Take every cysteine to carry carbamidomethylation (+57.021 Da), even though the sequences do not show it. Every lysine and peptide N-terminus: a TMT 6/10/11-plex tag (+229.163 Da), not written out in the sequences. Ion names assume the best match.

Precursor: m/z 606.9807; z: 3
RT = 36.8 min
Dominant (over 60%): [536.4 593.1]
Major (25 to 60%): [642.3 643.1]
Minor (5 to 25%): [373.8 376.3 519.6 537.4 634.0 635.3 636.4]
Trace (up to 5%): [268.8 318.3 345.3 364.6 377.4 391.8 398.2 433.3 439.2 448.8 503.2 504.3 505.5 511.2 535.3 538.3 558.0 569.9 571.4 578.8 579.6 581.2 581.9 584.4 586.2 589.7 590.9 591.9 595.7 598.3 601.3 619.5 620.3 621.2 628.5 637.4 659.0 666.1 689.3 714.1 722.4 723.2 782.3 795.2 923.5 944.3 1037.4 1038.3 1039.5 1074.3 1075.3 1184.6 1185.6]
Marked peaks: y1 at 376.3, y2 at 536.4, y2(2+) at 268.8, y3 at 635.3, y3(2+) at 318.3, y4 at 782.3, y4(2+) at 391.8, y5(2+) at 448.8, b3 at 666.1, b4 at 795.2, b5 at 923.5, b6 at 1037.4, b6(2+) at 519.6, b7 at 1184.6, b7(2+) at 593.1, b8(2+) at 642.3, b9(2+) at 722.4, y1 isotope at 377.4, y2 isotope at 537.4, y3 isotope at 636.4, b6 isotope at 1038.3, b7 isotope at 1185.6
Assignment: CLYEQNFVCK
Confidence in the match: 0.99
Also possible: n/a
PTMs: only the fixed ones; Monoisotopic mass: 1817.9210 Da; Mass error: -0.4 ppm; Bonds covered: 7 of 9; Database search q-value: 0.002; From protein: Kunitz-type protease inhibitor 1 (SPINT1, O43278); Termini: one end was not made by the enzyme; Stretches of unproven order: C1-Y3

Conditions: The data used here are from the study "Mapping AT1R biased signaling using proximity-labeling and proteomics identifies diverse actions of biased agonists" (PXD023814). The sample analysed here came from Homo sapiens. The study maps proteins near the angiotensin II type 1 receptor (AT1R) after stimulation with six ligands of different bias (full agonist, partial agonist, G protein-biased and beta-arrestin-biased agonists) at 90 s, 10 min and 60 min, using APEX peroxidase proximity labeling in receptor-overexpressing cells. Biotinylated proteins were enriched and quantified by multiplexed TMT proteomics, with four independent experiments per time point. Conditions of this sample: material: cells (streptavidin-enriched proximity-labeled proteins); genotype: doxycycline-inducible AT1R-APEX overexpression; extract: biotin-streptavidin enrichment; method: TMT multiplexed labeling, Orbitrap. The sample was digested using trypsin. The technique used to fragment the peptides was CID. Expect fragment mass errors of up to 0.5 m/z.